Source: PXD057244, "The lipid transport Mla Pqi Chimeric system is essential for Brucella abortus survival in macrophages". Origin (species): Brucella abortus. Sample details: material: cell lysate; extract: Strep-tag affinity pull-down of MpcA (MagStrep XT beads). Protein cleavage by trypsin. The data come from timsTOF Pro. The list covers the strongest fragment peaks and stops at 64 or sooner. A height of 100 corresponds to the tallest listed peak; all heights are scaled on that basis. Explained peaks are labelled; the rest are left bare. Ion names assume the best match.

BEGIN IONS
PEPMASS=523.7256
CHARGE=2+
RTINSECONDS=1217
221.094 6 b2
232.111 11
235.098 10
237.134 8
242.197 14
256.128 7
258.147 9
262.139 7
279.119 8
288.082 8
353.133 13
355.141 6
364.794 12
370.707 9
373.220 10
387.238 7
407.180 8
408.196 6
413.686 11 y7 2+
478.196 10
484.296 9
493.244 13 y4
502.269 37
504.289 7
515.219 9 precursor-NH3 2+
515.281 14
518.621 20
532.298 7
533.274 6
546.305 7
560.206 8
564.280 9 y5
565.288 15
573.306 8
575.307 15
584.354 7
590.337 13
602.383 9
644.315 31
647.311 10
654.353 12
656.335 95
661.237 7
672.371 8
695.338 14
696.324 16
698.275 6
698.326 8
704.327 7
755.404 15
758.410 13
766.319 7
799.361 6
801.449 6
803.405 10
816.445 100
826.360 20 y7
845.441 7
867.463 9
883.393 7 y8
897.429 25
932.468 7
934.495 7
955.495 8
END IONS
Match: YGMMASQMK
Posterior probability: 0.90
Molecular formula: C43H71N11O13S3
Theoretical neutral mass: 1045.4395 Da
Cleavages seen: 4 of 8
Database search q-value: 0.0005
Protein's organism: Brucella abortus
Neutral mass: 1045.437 Da